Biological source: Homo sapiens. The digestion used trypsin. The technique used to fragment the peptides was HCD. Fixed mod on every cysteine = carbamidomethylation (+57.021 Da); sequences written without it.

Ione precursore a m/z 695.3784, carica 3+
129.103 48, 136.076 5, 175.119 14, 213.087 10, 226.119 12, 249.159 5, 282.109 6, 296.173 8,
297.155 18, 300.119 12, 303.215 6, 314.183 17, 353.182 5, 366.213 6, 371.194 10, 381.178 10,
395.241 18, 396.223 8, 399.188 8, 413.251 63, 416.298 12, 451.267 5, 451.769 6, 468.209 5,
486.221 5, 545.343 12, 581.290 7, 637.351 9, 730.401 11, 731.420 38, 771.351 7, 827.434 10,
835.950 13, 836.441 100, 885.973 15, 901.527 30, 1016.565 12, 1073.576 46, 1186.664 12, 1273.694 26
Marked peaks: y1 +R 175.12; y2 +K 303.22; y3 +L 416.30; y4 +E 545.34; y5 +W 731.42; y5++ 366.21; y7 +GI 901.53; y7++ 451.27; y9 +GN(deam) 1073.58; y10 +L 1186.66; y11 +S 1273.69; y11++ 637.35; y13++ +SV 730.40; y15++ +PD 836.44; y16++ +V 885.97; b3 +ANK 314.18; b4 +V 413.25; y15-H2O++ 827.43; b3-H2O 296.17; b3-NH3 297.16; b4-H2O 395.24; b4-NH3 396.22; internal PD 213.09; internal PDS-H2O 282.11; internal PDS 300.12; internal VPDS 399.19; internal PDSVS 486.22; y7++ M+1 451.77
Putative IDs:
1) ANKVPDSVSLGN(deam)GIWELKR	almost certain
Mods: deamidation on N12; Elemental formula: C92H150N26O29; Precursor error: +3.4 ppm; Explained intensity: 79%; Cleavages seen: 12 of 18; Protein's organism: Homo sapiens; Neutral mass: 2083.113 Da; Order not shown by the fragments: A1-K3, P5-D6, S7-V8, G11-N12, G13-I14